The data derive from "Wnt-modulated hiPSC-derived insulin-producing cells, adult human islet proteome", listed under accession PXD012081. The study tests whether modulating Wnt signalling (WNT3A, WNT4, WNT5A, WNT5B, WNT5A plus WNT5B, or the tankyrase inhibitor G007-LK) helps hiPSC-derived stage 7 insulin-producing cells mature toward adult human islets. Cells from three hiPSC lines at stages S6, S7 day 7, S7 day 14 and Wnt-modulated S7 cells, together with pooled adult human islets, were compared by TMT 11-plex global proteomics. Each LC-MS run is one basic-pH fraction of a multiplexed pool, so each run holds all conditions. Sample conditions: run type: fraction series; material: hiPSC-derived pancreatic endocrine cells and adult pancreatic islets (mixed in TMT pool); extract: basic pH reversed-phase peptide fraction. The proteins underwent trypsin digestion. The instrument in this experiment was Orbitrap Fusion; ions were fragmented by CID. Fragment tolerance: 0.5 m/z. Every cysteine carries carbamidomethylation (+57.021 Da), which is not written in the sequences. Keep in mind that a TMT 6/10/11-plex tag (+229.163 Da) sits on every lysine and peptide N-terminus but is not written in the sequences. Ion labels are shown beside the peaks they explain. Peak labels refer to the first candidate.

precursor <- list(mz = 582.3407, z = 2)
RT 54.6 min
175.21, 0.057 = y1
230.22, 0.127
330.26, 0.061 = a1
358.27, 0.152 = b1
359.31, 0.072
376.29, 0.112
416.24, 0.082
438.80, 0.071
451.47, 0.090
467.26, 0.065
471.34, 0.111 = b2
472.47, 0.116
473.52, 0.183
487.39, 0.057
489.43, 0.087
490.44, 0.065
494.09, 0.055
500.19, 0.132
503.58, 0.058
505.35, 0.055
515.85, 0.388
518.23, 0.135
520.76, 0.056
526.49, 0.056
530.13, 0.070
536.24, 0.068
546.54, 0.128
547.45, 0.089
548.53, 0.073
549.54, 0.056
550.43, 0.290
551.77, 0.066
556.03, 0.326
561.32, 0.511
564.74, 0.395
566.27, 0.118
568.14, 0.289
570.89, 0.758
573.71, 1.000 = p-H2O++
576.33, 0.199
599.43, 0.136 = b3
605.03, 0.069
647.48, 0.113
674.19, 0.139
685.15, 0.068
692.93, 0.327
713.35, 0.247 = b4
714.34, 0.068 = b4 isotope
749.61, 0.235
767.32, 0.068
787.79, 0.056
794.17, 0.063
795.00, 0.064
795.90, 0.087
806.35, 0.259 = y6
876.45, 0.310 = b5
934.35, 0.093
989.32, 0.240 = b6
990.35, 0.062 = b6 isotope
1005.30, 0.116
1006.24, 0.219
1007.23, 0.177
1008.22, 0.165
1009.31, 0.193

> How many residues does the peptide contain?
The peptide has 7 residues.

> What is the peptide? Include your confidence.
QLQNYLR 99%

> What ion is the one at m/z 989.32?
The annotation at m/z 989.32 is b6, which stands for the first 6 residues (QLQNYL), charge 1+.

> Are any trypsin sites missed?
Missed sites: 0.

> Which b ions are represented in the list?
b1, b2, b3, b4, b5 and b6.